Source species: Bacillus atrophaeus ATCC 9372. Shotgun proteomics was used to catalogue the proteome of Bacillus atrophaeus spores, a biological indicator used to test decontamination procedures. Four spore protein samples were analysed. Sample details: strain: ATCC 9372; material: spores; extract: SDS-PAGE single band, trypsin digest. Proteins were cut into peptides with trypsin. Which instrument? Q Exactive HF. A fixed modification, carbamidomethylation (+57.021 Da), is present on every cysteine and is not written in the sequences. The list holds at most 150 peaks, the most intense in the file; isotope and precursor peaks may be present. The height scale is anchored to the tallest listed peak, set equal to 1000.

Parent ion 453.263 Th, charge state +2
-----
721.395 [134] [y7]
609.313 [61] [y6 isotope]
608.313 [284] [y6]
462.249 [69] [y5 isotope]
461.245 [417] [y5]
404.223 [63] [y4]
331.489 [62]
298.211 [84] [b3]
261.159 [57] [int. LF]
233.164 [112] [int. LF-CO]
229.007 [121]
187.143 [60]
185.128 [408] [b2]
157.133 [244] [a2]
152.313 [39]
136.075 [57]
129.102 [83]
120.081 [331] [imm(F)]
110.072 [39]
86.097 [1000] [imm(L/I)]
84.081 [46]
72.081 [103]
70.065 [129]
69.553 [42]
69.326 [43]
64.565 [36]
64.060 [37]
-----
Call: IALFGATGR (99%)
Mods: none
Chemical formula: C41H68N12O11
Calculated monoisotopic mass: 904.5131 Da
Intensity explained: 78%
Cleavages seen: 4 of 8
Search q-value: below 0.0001
Protein: NADH-flavin oxidoreductase (BATR1942_02485, A0ABN3Z695)
Protein positions: 3-11
Protein's organism: Bacillus atrophaeus